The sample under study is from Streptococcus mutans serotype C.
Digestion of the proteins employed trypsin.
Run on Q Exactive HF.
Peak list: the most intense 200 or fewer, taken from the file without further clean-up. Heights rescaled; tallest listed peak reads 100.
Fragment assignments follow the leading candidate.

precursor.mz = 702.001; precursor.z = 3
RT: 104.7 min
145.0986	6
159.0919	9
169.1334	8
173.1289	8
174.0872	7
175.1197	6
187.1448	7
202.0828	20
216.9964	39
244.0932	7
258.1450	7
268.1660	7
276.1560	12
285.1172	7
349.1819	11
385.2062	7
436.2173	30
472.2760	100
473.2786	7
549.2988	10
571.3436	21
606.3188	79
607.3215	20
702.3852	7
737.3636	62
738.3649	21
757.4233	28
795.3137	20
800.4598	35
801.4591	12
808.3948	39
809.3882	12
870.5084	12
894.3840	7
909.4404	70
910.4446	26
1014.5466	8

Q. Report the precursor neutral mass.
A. (m/z − 1.00728) × 3 = 2102.981 Da.

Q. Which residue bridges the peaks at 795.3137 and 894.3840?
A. The gap comes to 99.0703. The residue that fits is valine (V), residue mass 99.0684.

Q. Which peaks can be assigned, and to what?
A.
175.1197  y1 +R
349.1819  y3 +SS
436.2173  y4 +S
549.2988  y5 +I
606.3188  y6 +G
737.3636  y7 +M
808.3948  y8 +A
909.4404  y9 +T
202.0828  b2 +NS
795.3137  b7
894.3840  b8 +V
285.1172  b3-H2O
174.0872  a2
258.1450  internal-AVS
607.3215  y6 isotope
738.3649  y7 isotope
910.4446  y9 isotope

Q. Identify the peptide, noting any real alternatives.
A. NSTYEEAVSTLTAMGISSSR
Probability correct: 0.99
Competing matches: nothing close
Further peaks fit a co-eluting peptide: TTNLALEYSDQLWVPVEK (3+, m/z 702.70): y2 276.1560, y4 472.2760, y5 571.3436, y6 757.4233, y7 870.5084